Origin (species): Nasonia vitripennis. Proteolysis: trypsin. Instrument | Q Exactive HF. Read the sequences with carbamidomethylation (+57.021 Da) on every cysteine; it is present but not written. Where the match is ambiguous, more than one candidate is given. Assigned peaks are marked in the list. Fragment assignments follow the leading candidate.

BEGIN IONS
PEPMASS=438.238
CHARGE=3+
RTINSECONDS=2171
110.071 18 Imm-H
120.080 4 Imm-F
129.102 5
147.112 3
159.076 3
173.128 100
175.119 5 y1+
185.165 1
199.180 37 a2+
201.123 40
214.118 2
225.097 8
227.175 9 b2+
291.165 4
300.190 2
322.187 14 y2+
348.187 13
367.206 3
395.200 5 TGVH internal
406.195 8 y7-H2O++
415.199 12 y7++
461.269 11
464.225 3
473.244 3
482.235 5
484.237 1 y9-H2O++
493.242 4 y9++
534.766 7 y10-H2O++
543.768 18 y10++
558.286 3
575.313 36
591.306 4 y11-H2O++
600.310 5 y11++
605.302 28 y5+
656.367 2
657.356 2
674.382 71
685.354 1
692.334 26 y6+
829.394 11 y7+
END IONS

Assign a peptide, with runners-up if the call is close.
IITGVHSPGEFR (confidence 0.99)